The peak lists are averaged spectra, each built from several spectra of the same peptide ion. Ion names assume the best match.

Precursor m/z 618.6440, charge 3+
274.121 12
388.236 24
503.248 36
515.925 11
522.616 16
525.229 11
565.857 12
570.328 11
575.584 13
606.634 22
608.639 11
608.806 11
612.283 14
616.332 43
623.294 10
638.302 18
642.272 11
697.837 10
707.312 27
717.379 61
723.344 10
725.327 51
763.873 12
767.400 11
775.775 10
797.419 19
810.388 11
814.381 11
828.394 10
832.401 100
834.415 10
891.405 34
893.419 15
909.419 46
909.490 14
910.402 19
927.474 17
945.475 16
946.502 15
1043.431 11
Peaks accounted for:
* 388.236 = y3
* 503.248 = y4
* 616.332 = y5
* 717.379 = y6
* 832.401 = y7
* 945.475 = y8
* 608.806 = y11^2+
* 274.121 = b2
* 525.229 = b5
* 638.302 = b6
* 725.327 = b7
* 909.419 = b9
* 814.381 = y7-H2O
* 927.474 = y8-H2O
* 707.312 = b7-H2O
* 891.405 = b9-H2O
Leading candidate: C[Carbamidomethyl]LHGGLSPSLDTLDNVR
Estimated confidence: very strong, 99%
Modifications: carbamidomethylation on C1
Formula: C77H128N24O27S
Monoisotopic mass: 1852.9101 Da
Intensity explained: 63%
Bond coverage: 10 of 16

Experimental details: Organism: Zea mays. Fragmentation = CID.